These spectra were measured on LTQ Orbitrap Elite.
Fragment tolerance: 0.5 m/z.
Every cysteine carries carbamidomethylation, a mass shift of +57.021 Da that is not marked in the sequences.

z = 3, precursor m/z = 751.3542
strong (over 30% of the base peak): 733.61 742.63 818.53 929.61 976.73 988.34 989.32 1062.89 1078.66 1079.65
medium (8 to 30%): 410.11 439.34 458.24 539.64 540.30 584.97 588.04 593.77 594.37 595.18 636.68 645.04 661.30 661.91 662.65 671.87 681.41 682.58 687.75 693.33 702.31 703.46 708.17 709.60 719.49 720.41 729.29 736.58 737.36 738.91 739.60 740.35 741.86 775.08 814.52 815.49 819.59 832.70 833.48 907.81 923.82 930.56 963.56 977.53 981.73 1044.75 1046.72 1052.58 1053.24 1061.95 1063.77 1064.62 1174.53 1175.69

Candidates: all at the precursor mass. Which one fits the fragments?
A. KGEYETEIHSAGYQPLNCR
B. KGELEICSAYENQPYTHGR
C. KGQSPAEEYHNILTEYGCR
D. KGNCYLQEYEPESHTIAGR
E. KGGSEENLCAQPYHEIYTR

Answer: E
Matching b and y ions: 7 for A, 2 for B, 2 for C, 5 for D and 18 for E.

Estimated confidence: confident
Assignments: 439.34: y3; 588.04: b11 2+; 636.68: b12 2+; 681.41: y5; 682.58: y5 isotope; 702.31: b7; 719.49: y11 2+; 815.49: b8; 818.53: y6; 819.59: y6 isotope; 907.81: b16 2+; 963.56: y7-H2O; 981.73: y7; 1062.89: y18 2+; 1078.66: y8; 1079.65: y8 isotope; 1174.53: b11; 1175.69: b11 isotope